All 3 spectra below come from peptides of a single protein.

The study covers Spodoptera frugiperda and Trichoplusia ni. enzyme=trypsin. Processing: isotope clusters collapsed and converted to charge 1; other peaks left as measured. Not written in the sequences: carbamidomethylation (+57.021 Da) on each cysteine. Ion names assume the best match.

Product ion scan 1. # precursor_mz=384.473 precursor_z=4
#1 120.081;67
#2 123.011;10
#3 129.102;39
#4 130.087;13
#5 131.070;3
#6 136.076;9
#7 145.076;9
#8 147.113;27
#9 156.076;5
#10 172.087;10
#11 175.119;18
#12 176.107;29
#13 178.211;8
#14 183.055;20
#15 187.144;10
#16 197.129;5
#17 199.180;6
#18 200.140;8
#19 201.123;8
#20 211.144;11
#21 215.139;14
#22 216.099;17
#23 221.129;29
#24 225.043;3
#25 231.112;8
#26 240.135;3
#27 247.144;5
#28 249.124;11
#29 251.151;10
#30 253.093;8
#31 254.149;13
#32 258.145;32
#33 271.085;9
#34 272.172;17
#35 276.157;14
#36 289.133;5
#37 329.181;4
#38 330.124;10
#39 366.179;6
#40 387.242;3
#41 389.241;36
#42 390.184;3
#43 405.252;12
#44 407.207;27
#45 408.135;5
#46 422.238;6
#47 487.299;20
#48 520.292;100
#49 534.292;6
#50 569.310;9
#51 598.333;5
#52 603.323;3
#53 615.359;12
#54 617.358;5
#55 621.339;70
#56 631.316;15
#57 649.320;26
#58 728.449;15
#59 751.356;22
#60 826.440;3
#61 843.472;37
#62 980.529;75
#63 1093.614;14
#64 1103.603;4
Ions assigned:
175.119 y_1 +R
272.172 y_2 +P
487.299 y_4 +SK
615.359 y_5 +Q
728.449 y_6 +I
843.472 y_7 +D
422.238 y_7(2+)
980.529 y_8 +H
1093.614 y_9 +L
215.139 b_2 +LT
329.181 b_3 +N
598.333 y_5-17
826.440 y_7-17
197.129 b_2-18
187.144 a_2
366.179 int LHD
Sequence: LTNLLHDIQSKPR
Assignment confidence: secure, 99%
Next best: nothing close

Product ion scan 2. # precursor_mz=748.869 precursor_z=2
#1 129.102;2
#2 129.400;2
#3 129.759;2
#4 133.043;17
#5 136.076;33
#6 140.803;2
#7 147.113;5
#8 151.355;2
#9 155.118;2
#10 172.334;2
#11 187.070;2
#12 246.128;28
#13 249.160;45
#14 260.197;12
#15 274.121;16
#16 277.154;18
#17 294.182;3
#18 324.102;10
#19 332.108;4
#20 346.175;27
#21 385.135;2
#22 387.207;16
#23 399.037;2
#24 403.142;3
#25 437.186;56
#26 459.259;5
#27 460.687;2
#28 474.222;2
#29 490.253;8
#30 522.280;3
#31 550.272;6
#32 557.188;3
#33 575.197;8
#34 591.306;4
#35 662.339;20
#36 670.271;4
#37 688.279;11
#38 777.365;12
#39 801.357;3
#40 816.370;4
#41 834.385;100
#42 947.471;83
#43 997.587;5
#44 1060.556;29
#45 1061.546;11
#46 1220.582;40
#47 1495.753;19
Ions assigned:
147.113 y_1 +K
260.197 y_2 +I
490.253 y_4 +DD
591.306 y_5 +T
662.339 y_6 +A
777.365 y_7 +D
834.385 y_8 +G
947.471 y_9 +L
1060.556 y_10 +L
1220.582 y_11 +C
277.154 b_2 +LY
437.186 b_3 +C
550.272 b_4 +L
129.102 y_1-18
816.370 y_8-18
249.160 a_2
522.280 a_4
187.070 int DA
246.128 int CL-28
274.121 int CL
324.102 int YC
332.108 int TDD
387.207 int CLL
133.043 imm. C(cam)
136.076 imm. Y
Sequence: LYCLLGDATDDIK
Assignment confidence: secure, 99%
Next best: nothing close

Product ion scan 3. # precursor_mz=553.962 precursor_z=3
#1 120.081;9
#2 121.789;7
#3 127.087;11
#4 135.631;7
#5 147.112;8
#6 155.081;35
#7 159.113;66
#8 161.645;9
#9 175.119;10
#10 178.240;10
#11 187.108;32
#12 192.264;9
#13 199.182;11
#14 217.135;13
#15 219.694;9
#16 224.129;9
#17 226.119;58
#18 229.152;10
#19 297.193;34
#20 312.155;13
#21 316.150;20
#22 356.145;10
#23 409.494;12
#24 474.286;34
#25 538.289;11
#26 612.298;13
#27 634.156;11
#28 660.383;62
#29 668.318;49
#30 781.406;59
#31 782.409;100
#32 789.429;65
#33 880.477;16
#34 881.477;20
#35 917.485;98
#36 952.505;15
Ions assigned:
175.119 y_1 +R
474.286 y_3 +WL
660.383 y_5 +SV
789.429 y_6 +E
917.485 y_7 +Q
187.108 b_2 +SV
316.150 b_3 +E
612.298 b_6-18
159.113 a_2
Sequence: SVEINSIQESVWLR
Assignment confidence: secure, 99%
Next best: nothing close

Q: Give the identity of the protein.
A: Tetratricopeptide repeat protein 27 (LOC113508758, A0A7E5X547, Trichoplusia ni).

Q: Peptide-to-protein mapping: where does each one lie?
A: LTNLLHDIQSKPR (181-193), LYCLLGDATDDIK (461-473), SVEINSIQESVWLR (513-526).

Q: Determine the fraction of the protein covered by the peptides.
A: The peptides include 40 of the 786 residues of the protein (5%).